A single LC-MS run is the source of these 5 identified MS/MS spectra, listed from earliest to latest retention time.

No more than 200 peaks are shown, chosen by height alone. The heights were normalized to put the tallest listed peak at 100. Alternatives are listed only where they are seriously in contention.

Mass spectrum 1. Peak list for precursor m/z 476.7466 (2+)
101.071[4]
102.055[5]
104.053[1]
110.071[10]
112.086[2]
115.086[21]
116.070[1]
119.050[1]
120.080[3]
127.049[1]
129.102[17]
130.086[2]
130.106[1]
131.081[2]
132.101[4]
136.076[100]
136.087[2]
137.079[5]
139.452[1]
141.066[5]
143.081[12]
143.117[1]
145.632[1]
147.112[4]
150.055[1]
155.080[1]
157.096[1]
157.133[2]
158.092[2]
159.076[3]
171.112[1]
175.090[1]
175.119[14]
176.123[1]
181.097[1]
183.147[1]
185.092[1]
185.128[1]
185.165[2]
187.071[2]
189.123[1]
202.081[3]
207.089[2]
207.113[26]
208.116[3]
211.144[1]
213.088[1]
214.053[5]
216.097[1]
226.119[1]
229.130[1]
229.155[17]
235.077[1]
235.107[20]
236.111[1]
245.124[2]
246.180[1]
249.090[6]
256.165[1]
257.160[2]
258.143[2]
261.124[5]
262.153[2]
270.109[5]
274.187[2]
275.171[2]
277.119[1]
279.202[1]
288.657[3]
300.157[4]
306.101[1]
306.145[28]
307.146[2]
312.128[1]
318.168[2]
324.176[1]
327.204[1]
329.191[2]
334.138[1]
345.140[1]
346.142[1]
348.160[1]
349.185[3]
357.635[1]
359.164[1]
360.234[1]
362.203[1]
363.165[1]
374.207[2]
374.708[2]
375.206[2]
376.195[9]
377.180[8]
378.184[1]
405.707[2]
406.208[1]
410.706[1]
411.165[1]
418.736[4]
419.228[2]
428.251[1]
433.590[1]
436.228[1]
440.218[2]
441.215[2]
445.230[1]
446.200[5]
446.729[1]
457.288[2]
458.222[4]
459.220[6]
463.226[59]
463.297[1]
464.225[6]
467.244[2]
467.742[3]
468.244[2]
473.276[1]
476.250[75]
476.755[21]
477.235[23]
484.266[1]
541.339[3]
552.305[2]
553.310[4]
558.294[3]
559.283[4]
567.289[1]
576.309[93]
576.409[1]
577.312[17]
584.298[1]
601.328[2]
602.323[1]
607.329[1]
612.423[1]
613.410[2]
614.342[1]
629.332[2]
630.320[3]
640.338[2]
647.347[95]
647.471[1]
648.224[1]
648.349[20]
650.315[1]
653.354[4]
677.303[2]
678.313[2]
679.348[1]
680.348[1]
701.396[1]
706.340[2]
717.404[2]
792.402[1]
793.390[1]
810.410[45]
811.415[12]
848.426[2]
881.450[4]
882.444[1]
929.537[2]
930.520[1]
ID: AAYALSNSR
Certainty: 0.99
Matched intensity: 64%
Bond coverage: 8 of 8
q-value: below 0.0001
Source protein: Thioredoxin domain-containing protein (Amuc_1635, B2UM11)
Protein positions: 135-143
What each peak is:
y1: 175.119
y2: 262.153
y3: 376.195
y4: 463.226
y5: 576.309
y5 2+: 288.657
y6: 647.347
y6 2+: 324.176
y7: 810.410
y7 2+: 405.707
y8: 881.450
b2: 143.081
b3: 306.145
b4: 377.180
y1-NH3: 158.092
y2-NH3: 245.124
y3-NH3: 359.164
y4-NH3: 446.200
y5-H2O: 558.294
y6-H2O: 629.332
y6-NH3: 630.320
y7-H2O: 792.402
y7-NH3: 793.390
b6-H2O: 559.283
a2: 115.086
a4: 349.185
precursor-H2O 2+: 467.742
int(AL-CO): 157.133
int(AL): 185.128
int(SN): 202.081
int(AY-CO): 207.113
int(AY): 235.107
int(AYAL): 419.228
R-NH3 immonium: 112.086
Y immonium: 136.076
Y immonium isotope: 137.079
y1 isotope: 176.123
int(AY-CO) isotope: 208.116
int(AY) isotope: 236.111
b3 isotope: 307.146
b4 isotope: 378.184
y7 2+ isotope: 406.208
y4 isotope: 464.225
precursor-H2O 2+ isotope: 468.244
y5 isotope: 577.312
y6 isotope: 648.349
y7 isotope: 811.415

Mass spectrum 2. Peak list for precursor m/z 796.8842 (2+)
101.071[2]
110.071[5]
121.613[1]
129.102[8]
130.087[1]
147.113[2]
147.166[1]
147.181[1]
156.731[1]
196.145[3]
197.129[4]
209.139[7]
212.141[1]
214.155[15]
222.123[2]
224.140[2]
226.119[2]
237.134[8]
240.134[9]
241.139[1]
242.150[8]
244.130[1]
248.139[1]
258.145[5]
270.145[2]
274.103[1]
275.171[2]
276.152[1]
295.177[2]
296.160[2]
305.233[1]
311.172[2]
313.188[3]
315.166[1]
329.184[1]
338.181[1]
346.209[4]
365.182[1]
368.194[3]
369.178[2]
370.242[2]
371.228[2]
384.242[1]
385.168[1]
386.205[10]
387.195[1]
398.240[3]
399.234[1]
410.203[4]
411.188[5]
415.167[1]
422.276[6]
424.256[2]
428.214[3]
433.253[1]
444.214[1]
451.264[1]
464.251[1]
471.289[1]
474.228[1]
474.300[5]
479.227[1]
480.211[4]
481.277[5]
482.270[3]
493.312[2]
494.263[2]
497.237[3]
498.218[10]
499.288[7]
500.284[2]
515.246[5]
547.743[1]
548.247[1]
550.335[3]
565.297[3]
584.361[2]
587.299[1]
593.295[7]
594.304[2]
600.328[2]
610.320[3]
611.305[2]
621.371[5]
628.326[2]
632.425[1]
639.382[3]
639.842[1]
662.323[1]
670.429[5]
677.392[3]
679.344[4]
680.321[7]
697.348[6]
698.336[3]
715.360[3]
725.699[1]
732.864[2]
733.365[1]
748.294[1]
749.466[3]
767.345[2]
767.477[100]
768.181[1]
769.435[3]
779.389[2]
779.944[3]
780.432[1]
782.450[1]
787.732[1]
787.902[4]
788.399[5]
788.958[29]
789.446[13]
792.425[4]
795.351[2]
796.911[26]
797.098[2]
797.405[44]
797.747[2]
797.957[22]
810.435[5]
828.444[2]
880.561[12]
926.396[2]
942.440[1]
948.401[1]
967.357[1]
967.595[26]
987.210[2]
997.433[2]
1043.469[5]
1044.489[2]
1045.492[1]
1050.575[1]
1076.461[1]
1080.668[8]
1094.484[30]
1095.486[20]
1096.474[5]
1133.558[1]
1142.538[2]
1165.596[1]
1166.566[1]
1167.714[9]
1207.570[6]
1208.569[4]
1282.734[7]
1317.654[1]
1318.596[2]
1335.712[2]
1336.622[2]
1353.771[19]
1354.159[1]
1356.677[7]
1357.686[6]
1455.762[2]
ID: EKQLPAMDDAFAEK
Certainty: 0.99
Matched intensity: 17%
Bond coverage: 9 of 13
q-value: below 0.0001
Source protein: Trigger factor (tig, B2UQZ3)
Protein positions: 251-264
What each peak is:
y1: 147.113
y4: 494.263
y5: 565.297
y6: 680.321
y8: 926.396
y9: 997.433
y10: 1094.484
y10 2+: 547.743
y11: 1207.570
b2: 258.145
b3: 386.205
b4: 499.288
y1-H2O: 129.102
y1-NH3: 130.087
y3-H2O: 329.184
y12-NH3: 1318.596
b2-H2O: 240.134
b3-H2O: 368.194
b3-NH3: 369.178
b4-H2O: 481.277
Q immonium: 101.071
b2-H2O isotope: 241.139
y10 2+ isotope: 548.247
y10 isotope: 1095.486
y11 isotope: 1208.569
Likely also present: HVTLVTAYDYPTGR [z=2] - b2 237.134, b3 338.181, b4 451.264, b5 550.335, y12 1356.677

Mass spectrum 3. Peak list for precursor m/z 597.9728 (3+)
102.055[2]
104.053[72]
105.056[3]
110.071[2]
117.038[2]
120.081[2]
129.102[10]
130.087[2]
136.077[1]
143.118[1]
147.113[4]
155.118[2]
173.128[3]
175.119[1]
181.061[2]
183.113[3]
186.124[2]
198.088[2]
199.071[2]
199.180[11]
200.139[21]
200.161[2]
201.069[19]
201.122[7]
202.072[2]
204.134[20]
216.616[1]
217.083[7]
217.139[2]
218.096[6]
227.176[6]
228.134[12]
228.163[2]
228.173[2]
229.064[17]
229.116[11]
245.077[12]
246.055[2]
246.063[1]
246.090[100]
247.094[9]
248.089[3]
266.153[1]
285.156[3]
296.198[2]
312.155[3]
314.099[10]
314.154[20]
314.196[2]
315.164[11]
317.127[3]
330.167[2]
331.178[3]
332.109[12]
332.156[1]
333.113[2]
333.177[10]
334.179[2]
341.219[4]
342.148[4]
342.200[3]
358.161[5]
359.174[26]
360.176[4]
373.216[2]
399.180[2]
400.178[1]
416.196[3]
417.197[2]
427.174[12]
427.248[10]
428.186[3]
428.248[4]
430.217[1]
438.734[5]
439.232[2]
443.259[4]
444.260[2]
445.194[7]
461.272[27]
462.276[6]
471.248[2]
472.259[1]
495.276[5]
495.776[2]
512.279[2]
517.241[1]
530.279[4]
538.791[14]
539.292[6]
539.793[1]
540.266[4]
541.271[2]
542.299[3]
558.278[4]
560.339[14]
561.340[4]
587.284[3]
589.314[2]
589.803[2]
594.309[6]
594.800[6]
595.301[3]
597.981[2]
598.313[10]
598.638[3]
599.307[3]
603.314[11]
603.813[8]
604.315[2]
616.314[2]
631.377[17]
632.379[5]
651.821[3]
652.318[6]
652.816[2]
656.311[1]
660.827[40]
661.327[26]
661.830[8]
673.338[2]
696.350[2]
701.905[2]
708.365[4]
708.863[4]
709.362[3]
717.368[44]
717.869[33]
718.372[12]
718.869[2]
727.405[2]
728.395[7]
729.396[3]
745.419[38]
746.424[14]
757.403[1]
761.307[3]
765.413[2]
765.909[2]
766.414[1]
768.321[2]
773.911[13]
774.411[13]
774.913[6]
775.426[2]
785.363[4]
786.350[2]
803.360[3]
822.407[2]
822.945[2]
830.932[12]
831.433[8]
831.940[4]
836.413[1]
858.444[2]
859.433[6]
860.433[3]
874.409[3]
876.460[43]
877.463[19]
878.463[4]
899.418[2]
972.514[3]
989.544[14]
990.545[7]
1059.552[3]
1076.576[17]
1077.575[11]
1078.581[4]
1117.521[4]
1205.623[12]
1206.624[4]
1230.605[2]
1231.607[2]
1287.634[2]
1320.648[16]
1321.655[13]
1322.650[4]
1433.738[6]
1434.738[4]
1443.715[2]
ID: MAGVIERNGSWTAIMR
Certainty: 0.90
Matched intensity: 29%
Bond coverage: 6 of 15
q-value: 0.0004
Source protein: Tyr recombinase domain-containing protein (CXU22_03590, A0A2N8HF39)
Protein positions: 1-16
What each peak is:
y1: 175.119
y11: 1320.648
y11 2+: 660.827
y12: 1433.738
y12 2+: 717.368
y15 2+: 830.932
b4: 359.174
b5: 472.259
b7: 757.403
b12 2+: 651.821
y11-NH3 2+: 652.318
y12-H2O 2+: 708.365
a4: 331.178
a5: 444.260
int(AGV): 228.134
int(AGVI): 341.219
int(VIE): 342.200
E immonium: 102.055
M immonium: 104.053
M immonium isotope: 105.056
b4 isotope: 360.176
y11-NH3 2+ isotope: 652.816
y11 2+ isotope: 661.327
y11 2+ 2nd isotope: 661.830
y12-H2O 2+ isotope: 708.863
y12-H2O 2+ 2nd isotope: 709.362
y12 2+ isotope: 717.869
y12 2+ 2nd isotope: 718.372
y12 2+ 3rd isotope: 718.869
y15 2+ isotope: 831.433
y15 2+ 2nd isotope: 831.940
y11 isotope: 1321.655
y11 2nd isotope: 1322.650
y12 isotope: 1434.738

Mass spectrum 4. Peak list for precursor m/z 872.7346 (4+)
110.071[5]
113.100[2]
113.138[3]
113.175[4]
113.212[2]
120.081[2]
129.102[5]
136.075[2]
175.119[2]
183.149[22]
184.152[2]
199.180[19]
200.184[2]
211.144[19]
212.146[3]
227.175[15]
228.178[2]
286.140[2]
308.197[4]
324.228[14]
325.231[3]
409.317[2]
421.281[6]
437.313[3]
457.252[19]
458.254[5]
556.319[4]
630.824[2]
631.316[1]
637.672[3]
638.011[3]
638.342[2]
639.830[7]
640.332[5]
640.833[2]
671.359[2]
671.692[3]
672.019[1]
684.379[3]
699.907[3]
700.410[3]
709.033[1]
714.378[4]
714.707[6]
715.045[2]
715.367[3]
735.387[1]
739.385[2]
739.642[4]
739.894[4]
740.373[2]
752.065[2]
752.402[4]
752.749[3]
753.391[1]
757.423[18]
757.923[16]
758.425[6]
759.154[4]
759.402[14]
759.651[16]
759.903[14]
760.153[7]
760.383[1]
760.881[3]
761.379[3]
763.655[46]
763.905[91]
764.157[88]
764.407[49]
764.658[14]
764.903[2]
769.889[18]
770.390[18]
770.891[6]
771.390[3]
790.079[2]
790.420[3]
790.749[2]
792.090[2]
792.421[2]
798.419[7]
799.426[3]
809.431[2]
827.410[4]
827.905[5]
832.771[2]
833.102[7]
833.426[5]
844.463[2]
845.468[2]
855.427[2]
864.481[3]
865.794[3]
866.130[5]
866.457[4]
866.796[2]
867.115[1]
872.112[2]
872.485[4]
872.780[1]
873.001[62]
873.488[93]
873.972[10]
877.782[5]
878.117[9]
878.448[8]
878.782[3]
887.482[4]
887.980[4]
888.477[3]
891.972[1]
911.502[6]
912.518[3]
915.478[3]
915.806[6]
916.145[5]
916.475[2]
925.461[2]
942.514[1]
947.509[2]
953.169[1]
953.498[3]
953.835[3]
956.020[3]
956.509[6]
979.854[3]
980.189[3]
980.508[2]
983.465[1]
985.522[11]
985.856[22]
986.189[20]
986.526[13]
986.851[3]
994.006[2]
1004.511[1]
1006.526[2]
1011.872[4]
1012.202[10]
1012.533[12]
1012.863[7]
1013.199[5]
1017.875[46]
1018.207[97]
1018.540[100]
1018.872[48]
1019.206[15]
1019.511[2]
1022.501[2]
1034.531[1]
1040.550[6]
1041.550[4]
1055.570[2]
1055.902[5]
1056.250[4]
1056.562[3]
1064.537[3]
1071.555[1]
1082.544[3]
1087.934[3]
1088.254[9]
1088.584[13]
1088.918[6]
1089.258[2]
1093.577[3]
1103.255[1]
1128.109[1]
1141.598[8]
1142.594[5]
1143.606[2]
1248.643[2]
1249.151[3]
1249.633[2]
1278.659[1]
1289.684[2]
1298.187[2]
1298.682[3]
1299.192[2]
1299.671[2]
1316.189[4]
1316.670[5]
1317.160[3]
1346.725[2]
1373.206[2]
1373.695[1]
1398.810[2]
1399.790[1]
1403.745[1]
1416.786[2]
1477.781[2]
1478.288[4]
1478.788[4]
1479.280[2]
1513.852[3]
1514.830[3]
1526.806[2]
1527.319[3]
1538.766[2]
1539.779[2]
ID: ILPLPPILPTRPILQGDDPYHTELNQVPANR
Certainty: 0.99
Matched intensity: 41%
Bond coverage: 19 of 30
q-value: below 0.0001
Source protein: Glycosyl transferase family 51 (Amuc_2122, B2UPQ3)
Protein positions: 750-780
What each peak is:
y1: 175.119
y4: 457.252
y5: 556.319
y6: 684.379
y7: 798.419
y8: 911.502
y9: 1040.550
y10: 1141.598
y11: 1278.659
y11 2+: 639.830
y13: 1538.766
y13 2+: 769.889
y14 2+: 827.410
y23 3+: 877.782
y24 3+: 915.478
y25 3+: 953.169
y26 2+: 1477.781
y26 3+: 985.522
y27 3+: 1017.875
y28 3+: 1055.570
y30 4+: 844.463
b2: 227.175
b3: 324.228
b4: 437.313
y11-H2O 2+: 630.824
y11-NH3 2+: 631.316
y13-H2O 2+: 760.881
a2: 199.180
a4: 409.317
int(PLP): 308.197
int(LPLP): 421.281
H immonium: 110.071
Y immonium: 136.075
a2 isotope: 200.184
b2 isotope: 228.178
b3 isotope: 325.231
y4 isotope: 458.254
y11 2+ isotope: 640.332
y11 2+ 2nd isotope: 640.833
y13-H2O 2+ isotope: 761.379
y13 2+ isotope: 770.390
y13 2+ 2nd isotope: 770.891
y13 2+ 3rd isotope: 771.390
y7 isotope: 799.426
y14 2+ isotope: 827.905
y23 3+ isotope: 878.117
y23 3+ 2nd isotope: 878.448
y23 3+ 3rd isotope: 878.782
y24 3+ isotope: 915.806
y24 3+ 2nd isotope: 916.145
y24 3+ 3rd isotope: 916.475
y25 3+ isotope: 953.498
y25 3+ 2nd isotope: 953.835
y26 3+ isotope: 985.856
y26 3+ 2nd isotope: 986.189
y26 3+ 3rd isotope: 986.526
y27 3+ isotope: 1018.207
y27 3+ 2nd isotope: 1018.540
y27 3+ 3rd isotope: 1018.872
y9 isotope: 1041.550
y28 3+ isotope: 1055.902
y10 isotope: 1142.594
y10 2nd isotope: 1143.606
y26 2+ isotope: 1478.288
y26 2+ 2nd isotope: 1478.788
y26 2+ 3rd isotope: 1479.280
y13 isotope: 1539.779

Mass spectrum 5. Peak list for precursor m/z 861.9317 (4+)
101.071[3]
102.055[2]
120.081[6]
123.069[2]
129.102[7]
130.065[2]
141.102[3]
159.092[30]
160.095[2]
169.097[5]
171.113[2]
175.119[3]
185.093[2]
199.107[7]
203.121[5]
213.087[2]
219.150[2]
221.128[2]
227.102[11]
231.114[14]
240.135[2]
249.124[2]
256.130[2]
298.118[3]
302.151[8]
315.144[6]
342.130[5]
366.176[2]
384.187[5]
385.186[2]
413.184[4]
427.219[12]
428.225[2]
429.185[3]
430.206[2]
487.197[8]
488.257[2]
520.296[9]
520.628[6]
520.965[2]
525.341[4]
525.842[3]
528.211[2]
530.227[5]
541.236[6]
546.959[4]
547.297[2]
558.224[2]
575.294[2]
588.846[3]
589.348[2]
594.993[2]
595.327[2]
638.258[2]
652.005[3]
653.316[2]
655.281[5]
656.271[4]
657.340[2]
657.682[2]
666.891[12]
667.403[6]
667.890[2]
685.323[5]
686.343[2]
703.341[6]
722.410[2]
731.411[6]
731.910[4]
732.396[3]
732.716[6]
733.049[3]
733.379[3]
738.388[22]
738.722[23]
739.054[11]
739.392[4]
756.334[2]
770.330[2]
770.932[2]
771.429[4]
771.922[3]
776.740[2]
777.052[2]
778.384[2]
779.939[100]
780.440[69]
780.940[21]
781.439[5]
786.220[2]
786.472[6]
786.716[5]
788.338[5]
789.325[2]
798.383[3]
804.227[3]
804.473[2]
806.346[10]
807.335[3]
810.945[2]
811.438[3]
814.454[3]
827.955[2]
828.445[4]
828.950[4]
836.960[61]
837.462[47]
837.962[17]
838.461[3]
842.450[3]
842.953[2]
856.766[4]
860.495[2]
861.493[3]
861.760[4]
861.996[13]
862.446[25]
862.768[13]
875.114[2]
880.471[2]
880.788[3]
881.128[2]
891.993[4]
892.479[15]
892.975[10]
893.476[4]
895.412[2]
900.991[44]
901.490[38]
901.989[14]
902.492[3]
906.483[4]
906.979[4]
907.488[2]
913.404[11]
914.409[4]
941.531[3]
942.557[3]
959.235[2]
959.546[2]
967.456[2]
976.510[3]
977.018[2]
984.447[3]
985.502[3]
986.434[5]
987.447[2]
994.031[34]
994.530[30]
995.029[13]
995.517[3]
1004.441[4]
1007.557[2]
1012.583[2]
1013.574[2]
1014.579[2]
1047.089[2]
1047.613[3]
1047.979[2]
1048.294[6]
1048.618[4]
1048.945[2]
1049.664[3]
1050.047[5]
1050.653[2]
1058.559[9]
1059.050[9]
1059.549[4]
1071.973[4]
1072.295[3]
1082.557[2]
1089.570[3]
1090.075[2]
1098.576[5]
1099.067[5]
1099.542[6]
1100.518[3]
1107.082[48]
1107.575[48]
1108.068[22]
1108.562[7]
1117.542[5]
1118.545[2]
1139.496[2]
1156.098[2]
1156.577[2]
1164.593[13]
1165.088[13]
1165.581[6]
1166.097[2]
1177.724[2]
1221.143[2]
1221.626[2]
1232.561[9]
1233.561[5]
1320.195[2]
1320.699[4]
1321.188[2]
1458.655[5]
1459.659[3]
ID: FTAPASQCPTIDPEWQNPEGVSLSAILFGGRR
Certainty: 0.90
Matched intensity: 74%
Bond coverage: 15 of 31
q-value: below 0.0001
Source protein: Phosphoenolpyruvate carboxykinase [GTP] (pckG, B2URF0)
Protein positions: 394-425
What each peak is:
y1: 175.119
y11 2+: 588.846
y13 2+: 666.891
y14 2+: 731.411
y15 2+: 779.939
y15 3+: 520.296
y16 2+: 836.960
y17 2+: 900.991
y18 2+: 994.031
y19 2+: 1058.559
y20 2+: 1107.082
y20 3+: 738.388
y21 2+: 1164.593
y22 2+: 1221.143
y24 2+: 1320.195
b2: 249.124
b7: 703.341
b8: 806.346
b11: 1117.542
b12: 1232.561
b14: 1458.655
y9-NH3: 959.546
y14-H2O 2+: 722.410
y15-H2O 2+: 770.932
y15-NH3 2+: 771.429
y16-H2O 2+: 827.955
y16-NH3 2+: 828.445
y17-H2O 2+: 891.993
y17-NH3 2+: 892.479
y19-NH3 2+: 1050.047
b2-H2O: 231.114
b3-H2O: 302.151
b8-H2O: 788.338
b8-NH3: 789.325
b10-H2O: 986.434
b11-NH3: 1100.518
a2: 221.128
int(AP-CO): 141.102
int(AP): 169.097
int(PT-CO): 171.113
int(DP-CO): 185.093
int(PT): 199.107
int(DP): 213.087
int(PE): 227.102
int(APA): 240.135
int(PAS): 256.130
int(WQ): 315.144
int(DPE): 342.130
int(PASQ): 384.187
int(PEW): 413.184
int(PTID): 427.219
int(WQN): 429.185
int(PASQC): 487.197
int(DPEW): 528.211
int(PTIDPE): 653.316
int(PEWQN): 655.281
Q immonium: 101.071
E immonium: 102.055
F immonium: 120.081
W immonium: 159.092
W immonium isotope: 160.095
int(PASQ) isotope: 385.186
int(PTID) isotope: 428.225
y15 3+ isotope: 520.628
y15 3+ 2nd isotope: 520.965
y11 2+ isotope: 589.348
y14 2+ isotope: 731.910
y20 3+ isotope: 738.722
y20 3+ 2nd isotope: 739.054
y20 3+ 3rd isotope: 739.392
y15 2+ isotope: 780.440
y15 2+ 2nd isotope: 780.940
y15 2+ 3rd isotope: 781.439
y16-NH3 2+ isotope: 828.950
y16 2+ isotope: 837.462
y16 2+ 2nd isotope: 837.962
y16 2+ 3rd isotope: 838.461
y17-NH3 2+ isotope: 892.975
y17-NH3 2+ 2nd isotope: 893.476
y17 2+ isotope: 901.490
y17 2+ 2nd isotope: 901.989
y17 2+ 3rd isotope: 902.492
y18 2+ isotope: 994.530
y18 2+ 2nd isotope: 995.029
y20 2+ isotope: 1107.575
y20 2+ 2nd isotope: 1108.068
y20 2+ 3rd isotope: 1108.562
b11 isotope: 1118.545
y21 2+ isotope: 1165.088
y21 2+ 2nd isotope: 1165.581
b12 isotope: 1233.561
y24 2+ isotope: 1320.699
b14 isotope: 1459.659

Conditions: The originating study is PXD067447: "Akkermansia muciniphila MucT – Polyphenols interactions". This sample is of Akkermansia muciniphila ATCC BAA-835 origin. Experimental condition: strain: MucT (ATCC BAA-835); material: cells; medium: basal medium; treatment: vehicle control; time: 12 h. Proteins were proteolysed with trypsin. The peptide ions were fragmented by HCD; the mass spectrometer was Orbitrap Exploris 480.